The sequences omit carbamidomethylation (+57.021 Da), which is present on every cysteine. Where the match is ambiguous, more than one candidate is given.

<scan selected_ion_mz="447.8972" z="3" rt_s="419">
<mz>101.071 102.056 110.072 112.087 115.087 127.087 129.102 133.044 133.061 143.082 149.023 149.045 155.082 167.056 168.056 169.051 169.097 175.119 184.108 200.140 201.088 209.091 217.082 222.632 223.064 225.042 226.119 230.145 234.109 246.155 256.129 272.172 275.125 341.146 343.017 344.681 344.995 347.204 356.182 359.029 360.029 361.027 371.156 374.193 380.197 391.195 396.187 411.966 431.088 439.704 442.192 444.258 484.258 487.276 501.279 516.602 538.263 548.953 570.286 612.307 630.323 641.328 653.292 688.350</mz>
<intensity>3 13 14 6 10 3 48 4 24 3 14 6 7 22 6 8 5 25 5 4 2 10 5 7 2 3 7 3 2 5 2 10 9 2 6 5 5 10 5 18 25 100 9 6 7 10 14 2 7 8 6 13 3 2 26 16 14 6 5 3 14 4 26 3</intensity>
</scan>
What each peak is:
- 175.119: y1
- 246.155: y2
- 347.204: y3
- 444.258: y4
- 222.632: y4 2+
- 501.279: y5
- 630.323: y6
- 200.140: b2
- 570.286: b6
- 641.328: b7
- 484.258: y5-NH3
- 612.307: y6-H2O
- 102.056: imm. E
- 112.087: imm. R-NH3
Peptide matches:
#1 AKPASDAAEGPTAR | 99%
Monoisotopic mass: 1340.6684 Da; Precursor error: +1.0 ppm; Explained intensity: 21%; Cleavages seen: 9 of 13; From protein: Non-ribosomal peptide synthase (MXAN_4532, Q1D3S3); Protein positions: 368-381; Species: Myxococcus xanthus; Order not shown by the fragments: A1-K2, P3-D6

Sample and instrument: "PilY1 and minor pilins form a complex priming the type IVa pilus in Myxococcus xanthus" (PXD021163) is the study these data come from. The sample comes from Myxococcus xanthus DK 1622. Recorded for this sample: strain: DK1622 derivative. Peptides were produced with trypsin as the protease. Which instrument? Q Exactive.